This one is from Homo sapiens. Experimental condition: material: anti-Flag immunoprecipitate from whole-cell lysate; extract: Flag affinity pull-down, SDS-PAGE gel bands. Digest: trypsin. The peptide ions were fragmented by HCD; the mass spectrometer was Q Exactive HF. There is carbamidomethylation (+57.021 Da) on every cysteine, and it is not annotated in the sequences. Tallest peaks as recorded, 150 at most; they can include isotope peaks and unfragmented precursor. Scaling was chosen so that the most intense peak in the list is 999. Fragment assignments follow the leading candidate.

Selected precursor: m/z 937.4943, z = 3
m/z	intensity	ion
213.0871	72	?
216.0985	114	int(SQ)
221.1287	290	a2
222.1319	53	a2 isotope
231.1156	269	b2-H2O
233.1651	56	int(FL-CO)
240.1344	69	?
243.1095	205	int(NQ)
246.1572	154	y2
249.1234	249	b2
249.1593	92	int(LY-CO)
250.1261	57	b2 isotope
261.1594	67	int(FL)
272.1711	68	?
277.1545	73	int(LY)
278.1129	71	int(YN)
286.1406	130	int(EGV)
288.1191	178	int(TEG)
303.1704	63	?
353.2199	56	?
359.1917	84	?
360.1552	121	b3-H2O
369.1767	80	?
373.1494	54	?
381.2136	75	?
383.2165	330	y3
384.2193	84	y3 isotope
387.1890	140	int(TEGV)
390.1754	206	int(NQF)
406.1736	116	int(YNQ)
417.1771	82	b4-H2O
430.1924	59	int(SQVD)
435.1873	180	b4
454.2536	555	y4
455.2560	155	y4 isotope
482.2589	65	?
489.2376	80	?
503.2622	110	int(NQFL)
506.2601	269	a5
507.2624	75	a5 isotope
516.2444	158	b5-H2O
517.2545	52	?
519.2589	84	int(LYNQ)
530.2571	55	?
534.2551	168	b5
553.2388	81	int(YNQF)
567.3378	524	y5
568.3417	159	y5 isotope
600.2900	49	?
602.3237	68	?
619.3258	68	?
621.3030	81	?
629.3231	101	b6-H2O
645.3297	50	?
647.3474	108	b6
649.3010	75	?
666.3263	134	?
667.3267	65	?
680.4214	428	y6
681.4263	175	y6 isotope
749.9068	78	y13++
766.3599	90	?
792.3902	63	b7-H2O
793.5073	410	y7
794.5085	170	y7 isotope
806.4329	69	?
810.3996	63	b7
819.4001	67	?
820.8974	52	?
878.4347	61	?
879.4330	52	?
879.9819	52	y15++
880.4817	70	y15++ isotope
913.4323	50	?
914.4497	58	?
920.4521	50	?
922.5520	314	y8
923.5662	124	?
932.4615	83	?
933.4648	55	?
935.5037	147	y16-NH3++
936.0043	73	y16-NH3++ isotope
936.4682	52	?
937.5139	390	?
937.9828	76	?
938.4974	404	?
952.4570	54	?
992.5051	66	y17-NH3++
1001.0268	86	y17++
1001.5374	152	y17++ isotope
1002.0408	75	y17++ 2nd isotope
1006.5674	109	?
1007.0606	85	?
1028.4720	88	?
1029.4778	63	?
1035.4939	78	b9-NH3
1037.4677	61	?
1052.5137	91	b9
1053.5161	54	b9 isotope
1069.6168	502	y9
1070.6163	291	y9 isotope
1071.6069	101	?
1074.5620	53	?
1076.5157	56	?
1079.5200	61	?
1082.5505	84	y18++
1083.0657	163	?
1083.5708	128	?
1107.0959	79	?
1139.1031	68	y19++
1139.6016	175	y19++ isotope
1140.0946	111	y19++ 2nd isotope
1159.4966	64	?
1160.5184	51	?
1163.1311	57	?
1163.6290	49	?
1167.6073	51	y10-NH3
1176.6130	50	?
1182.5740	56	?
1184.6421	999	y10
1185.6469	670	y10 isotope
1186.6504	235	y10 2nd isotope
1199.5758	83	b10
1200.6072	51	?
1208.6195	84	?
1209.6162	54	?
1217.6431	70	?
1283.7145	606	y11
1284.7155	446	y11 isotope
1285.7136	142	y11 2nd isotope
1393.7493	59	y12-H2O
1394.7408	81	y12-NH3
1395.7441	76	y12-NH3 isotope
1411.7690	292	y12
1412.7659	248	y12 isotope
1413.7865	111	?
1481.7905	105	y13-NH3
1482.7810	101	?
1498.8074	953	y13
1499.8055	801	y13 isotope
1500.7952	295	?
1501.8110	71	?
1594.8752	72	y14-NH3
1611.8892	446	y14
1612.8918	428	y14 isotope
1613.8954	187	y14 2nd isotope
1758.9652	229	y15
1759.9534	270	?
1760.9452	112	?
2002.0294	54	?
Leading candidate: FTEGVLYNQFLSQVDFELLLAHAR
Confidence in the match: 0.99
Explained intensity: 74%
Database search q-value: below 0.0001
Precursor neutral mass: 2809.461 Da
Stretches of unproven order: F1-T2, E3-G4, N8-Q9, A23-R24